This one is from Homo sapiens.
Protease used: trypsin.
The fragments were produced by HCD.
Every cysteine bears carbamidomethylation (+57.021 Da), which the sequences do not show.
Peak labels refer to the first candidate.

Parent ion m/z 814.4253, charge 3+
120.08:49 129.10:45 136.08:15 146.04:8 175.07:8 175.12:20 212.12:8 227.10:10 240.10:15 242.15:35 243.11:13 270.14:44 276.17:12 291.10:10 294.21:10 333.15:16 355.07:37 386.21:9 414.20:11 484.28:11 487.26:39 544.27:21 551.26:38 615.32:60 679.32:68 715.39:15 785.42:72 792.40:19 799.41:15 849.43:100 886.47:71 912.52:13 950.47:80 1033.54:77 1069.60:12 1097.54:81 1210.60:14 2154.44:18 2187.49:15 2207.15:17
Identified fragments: [(175.12, "y(1)"), (276.17, "y(2)"), (551.26, "y(4)"), (679.32, "y(5)"), (792.40, "y(6)"), (849.43, "y(7)"), (950.47, "y(8)"), (1097.54, "y(9)"), (785.42, "y(20)³⁺"), (175.07, "b(2)"), (544.27, "b(5)"), (386.21, "y(3)-H2O"), (487.26, "y(4)-CH4SO"), (615.32, "y(5)-CH4SO"), (270.14, "b(3)-H2O"), (242.15, "LQ internal"), (243.11, "NQ internal"), (333.15, "QGF internal"), (120.08, "immonium F")]
Candidates, best first:
- SSLQQGFLKNQIFTGIQM(+15.99)QTR (0.99)
PTMs: oxidation on M18
Theoretical neutral mass: 2440.2533 Da
Precursor mass error: +0.3 ppm
Matched intensity: 64%
Protein: Zinc finger protein 562 (ZNF562, Q6V9R5)
Residues the ladder does not order: L3-Q5, G6-I12, M18-Q19